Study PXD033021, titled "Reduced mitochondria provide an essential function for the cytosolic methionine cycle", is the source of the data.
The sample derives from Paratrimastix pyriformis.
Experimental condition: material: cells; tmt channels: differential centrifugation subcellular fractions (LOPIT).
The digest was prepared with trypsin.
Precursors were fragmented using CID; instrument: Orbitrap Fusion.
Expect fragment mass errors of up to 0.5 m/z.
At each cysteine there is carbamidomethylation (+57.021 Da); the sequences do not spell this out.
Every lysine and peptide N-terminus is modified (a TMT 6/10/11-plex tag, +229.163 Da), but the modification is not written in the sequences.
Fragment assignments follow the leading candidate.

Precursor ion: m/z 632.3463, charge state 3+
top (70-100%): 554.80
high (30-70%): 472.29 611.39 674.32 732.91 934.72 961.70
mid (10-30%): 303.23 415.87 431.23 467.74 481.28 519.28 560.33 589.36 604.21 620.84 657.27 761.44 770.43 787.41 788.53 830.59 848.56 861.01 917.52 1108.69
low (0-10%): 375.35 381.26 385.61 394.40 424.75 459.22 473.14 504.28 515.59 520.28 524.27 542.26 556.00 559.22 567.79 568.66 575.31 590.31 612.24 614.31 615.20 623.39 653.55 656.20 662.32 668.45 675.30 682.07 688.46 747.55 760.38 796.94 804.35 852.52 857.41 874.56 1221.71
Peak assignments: 303.23 y2 +QR, 431.23 y3 +Q, 560.33 y4 +E, 674.32 y5 +N, 787.41 y6 +L, 394.40 y6^2, 467.74 y7^2 +F, 524.27 y8^2 +I, 567.79 y9^2 +S, 662.32 b4, 761.44 b5 +V, 848.56 b6 +S, 961.70 b7 +I, 481.28 b7^2, 1108.69 b8 +F, 554.80 b8^2, 1221.71 b9 +L, 611.39 b9^2, 668.45 b10^2 +N, 732.91 b11^2 +E, 796.94 b12^2 +Q, 861.01 b13^2 +Q, 542.26 y4-H2O, 657.27 y5-NH3, 770.43 y6-NH3, 917.52 y7-NH3, 830.59 b6-H2O, 472.29 b7-H2O^2, 675.30 y5+i, 788.53 y6+i
Peptide call: VGEFVSIFLNEQQR [99%]
Modified residues: only the fixed ones
Elemental formula: C83[13C]4H136N21[15N]O25
Precursor error: +1.0 ppm
Explained intensity: 72%
Backbone bonds with an ion: 10 of 13
From protein: DNA-directed RNA polymerase subunit beta (PAPYR_2188, A0ABQ8USS4)
Residues: 556-569
Species: Paratrimastix pyriformis
Precursor neutral mass: 1894.017 Da